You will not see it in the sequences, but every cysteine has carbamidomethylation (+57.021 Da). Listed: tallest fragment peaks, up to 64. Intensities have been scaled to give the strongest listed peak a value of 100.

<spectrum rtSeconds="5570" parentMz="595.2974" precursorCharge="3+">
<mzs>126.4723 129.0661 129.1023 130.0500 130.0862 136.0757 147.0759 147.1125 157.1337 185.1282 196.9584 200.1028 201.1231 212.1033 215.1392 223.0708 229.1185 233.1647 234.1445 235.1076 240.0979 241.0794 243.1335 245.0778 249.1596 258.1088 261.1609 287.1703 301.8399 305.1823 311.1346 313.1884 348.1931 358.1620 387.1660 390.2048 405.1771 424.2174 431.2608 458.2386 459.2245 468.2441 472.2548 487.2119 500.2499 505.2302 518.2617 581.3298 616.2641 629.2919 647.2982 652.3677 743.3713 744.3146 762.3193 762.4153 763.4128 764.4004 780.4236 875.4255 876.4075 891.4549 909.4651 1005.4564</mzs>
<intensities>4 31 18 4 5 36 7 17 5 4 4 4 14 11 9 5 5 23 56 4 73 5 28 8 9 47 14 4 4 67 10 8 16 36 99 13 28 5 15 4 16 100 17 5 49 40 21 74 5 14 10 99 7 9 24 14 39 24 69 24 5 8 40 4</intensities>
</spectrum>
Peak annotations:
mz,ion
147.1125,y1
234.1445,y2
305.1823,y3
468.2441,y4
581.3298,y5
652.3677,y6
780.4236,y7
909.4651,y8
258.1088,b2
405.1771,b3
518.2617,b4
647.2982,b5
875.4255,b7
129.1023,y1-H2O
130.0862,y1-NH3
287.1703,y3-H2O
762.4153,y7-H2O
891.4549,y8-H2O
240.0979,b2-H2O
241.0794,b2-NH3
387.1660,b3-H2O
500.2499,b4-H2O
629.2919,b5-H2O
744.3146,b6-H2O
157.1337,internal AL-CO
185.1282,internal AL
200.1028,internal QA
201.1231,internal DL-CO
215.1392,internal LE-CO
229.1185,internal DL
233.1647,internal FL-CO
235.1076,internal YA
243.1335,internal LE
245.0778,internal ED
261.1609,internal FL
313.1884,internal QAL
348.1931,internal ALY
358.1620,internal LED
390.2048,internal FLE
505.2302,internal FLED
136.0757,immonium Y
Assignment: EQFLEDLEQALYASK
Est. probability: 0.99
Modified residues: none | Monoisotopic mass: 1782.8676 Da | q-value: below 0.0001 | From protein: 6-phosphogluconate dehydrogenase, decarboxylating (SMACR_02832, A0A8S9A005) | Residues: 319-333 | Protein's organism: Sordaria macrospora | Order not fixed by the main ion series: E1-Q2, D6-L7

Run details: The origin of the sample is Sordaria macrospora. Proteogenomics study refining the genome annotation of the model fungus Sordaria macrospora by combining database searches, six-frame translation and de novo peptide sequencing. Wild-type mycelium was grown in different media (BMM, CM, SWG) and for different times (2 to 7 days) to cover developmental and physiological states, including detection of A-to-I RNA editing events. Sample conditions: strain: R19027 (wild type); genotype: wild type; genome: PRJNA391581; material: mycelium; time: 7 days; medium: BMM liquid medium; method: trypsin digestion, pH 8. Proteins were cut into peptides with trypsin.